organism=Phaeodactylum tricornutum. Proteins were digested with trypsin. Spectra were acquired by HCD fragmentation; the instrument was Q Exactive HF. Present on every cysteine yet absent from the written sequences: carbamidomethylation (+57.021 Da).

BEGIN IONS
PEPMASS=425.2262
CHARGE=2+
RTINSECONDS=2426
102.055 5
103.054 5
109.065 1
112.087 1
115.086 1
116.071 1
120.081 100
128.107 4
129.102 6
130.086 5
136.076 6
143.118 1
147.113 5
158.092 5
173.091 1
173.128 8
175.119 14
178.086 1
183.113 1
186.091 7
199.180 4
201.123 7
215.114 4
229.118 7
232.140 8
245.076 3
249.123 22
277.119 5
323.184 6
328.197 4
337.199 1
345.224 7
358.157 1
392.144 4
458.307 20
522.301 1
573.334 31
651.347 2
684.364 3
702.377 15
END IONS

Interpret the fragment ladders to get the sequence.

For the precursor at m/z 425.2262 in charge state 2+, the neutral mass is 848.438 Da.

y series, reading in from the C-terminus, initial value water plus a proton (19.018):
y1 175.119: +156.101 = R
y2 232.140: +57.021 = G
y3 345.224: +113.084 = L/I
y4 458.307: +113.083 = L/I
y5 573.334: +115.027 = D
y6 702.377: +129.043 = E
From the last y ion to the whole peptide (MH+): 147.07 = F

The b-ion series, read from the N-terminus, with a start of 1.007 (one proton):
b2 277.119: +276.112 = a mass that would fit E + F
b3 392.144: +115.025 = D

The matching peptide is FEDLIGR; 848.439 Da is its calculated mass. Note that the steps do not separate L from I.

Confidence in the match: near certain
Assignments: 175.119 [y1], 232.140 [y2], 345.224 [y3], 458.307 [y4], 573.334 [y5], 702.377 [y6], 277.119 [b2], 392.144 [b3], 158.092 [y1-17], 215.114 [y2-17], 328.197 [y3-17], 684.364 [y6-18], 249.123 [a2], 201.123 [internal DL-28], 229.118 [internal DL], 245.076 [internal ED], 358.157 [internal EDL], 102.055 [E immonium], 112.087 [R-17 immonium], 120.081 [F immonium]